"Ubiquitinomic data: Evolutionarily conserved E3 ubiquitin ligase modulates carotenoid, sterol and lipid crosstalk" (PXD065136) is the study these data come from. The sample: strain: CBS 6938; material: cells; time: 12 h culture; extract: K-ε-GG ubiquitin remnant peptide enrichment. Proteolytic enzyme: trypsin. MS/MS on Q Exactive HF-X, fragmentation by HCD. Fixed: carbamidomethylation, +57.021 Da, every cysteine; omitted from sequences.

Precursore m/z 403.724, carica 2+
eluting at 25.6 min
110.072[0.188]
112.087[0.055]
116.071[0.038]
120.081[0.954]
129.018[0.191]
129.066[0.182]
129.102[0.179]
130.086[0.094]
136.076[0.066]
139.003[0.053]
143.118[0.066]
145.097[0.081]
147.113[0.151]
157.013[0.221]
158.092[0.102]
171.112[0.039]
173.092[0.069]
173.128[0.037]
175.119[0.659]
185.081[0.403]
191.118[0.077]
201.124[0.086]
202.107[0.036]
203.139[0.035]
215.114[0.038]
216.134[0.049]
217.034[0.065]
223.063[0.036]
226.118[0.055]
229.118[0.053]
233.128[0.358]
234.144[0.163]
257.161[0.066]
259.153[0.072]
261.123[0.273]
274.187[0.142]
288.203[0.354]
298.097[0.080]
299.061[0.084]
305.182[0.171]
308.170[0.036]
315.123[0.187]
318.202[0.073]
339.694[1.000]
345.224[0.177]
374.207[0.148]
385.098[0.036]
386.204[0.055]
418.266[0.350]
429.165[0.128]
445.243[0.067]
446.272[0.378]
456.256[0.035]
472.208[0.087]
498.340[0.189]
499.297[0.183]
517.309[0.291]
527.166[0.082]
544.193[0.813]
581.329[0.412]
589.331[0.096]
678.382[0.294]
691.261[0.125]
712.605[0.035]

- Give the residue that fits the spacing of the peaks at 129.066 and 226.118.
  A difference of 97.052 is observed; it matches proline (P), residue mass 97.053.

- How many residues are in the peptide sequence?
  Its length is 8 residues.

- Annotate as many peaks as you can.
  y1 +K 147.113; y2 +S 234.144; y3 +A 305.182; y4 +L 418.266; y5 +Y 581.329; y6 +P 678.382; y6++ 339.694; b2 +GA 129.066; b3 +P 226.118; y1-H2O 129.102; y1-NH3 130.086; y2-H2O 216.134; y4-NH3++ 201.124; int. PYL 374.207; int. APYL 445.243; imm(Y) 136.076

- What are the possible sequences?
  GAPYLASK 0.99

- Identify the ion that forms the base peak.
  m/z 339.694 represents y6++, namely the last 6 residues (PYLASK), charge 2+.